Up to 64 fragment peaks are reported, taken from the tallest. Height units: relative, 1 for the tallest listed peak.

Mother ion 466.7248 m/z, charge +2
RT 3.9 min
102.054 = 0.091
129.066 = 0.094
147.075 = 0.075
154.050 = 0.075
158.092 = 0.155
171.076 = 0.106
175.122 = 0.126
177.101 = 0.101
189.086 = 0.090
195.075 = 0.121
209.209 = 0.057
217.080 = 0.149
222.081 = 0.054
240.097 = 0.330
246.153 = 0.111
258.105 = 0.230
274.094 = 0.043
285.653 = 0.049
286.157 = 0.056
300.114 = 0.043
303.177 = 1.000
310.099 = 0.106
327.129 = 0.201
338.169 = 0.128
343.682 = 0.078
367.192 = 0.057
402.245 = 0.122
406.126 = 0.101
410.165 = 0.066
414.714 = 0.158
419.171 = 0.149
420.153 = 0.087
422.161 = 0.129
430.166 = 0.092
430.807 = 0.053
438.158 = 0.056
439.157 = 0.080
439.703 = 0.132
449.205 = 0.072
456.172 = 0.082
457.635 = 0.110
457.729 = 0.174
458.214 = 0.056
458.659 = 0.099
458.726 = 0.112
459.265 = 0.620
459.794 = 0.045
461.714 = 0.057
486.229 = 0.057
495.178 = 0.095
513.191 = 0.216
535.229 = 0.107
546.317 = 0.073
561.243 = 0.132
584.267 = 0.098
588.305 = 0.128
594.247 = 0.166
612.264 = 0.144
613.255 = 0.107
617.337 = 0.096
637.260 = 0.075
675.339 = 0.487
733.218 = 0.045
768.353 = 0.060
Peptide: EQSEGVGAR - high
Chemical formula: C36H61N13O16
Monoisotopic mass: 931.4359 Da
Precursor error: -0.9 ppm
Matched intensity: 58%
Bond coverage: 7 of 8
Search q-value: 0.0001
Organism: Homo sapiens
Measured neutral mass: 931.435 Da
Ion assignments:
  175.122 y1
  246.153 y2
  303.177 y3
  402.245 y4
  459.265 y5
  588.305 y6
  675.339 y7
  338.169 y7^2
  258.105 b2
  158.092 y1-17
  285.653 y6-18^2
  240.097 b2-18
  327.129 b3-18
  456.172 b4-18
  513.191 b5-18
  612.264 b6-18
  613.255 b6-17
  102.054 a1
  457.729 p-18^2
  458.214 p-17^2
  129.066 GA internal
  189.086 SE-28 internal
  217.080 SE internal

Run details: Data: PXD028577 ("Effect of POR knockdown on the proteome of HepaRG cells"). The sample analysed here came from Homo sapiens. Sample details: strain: HepaRG; material: differentiated HepaRG cells. The digestion used trypsin. Instrument = 6550 iFunnel Q-TOF LC/MS.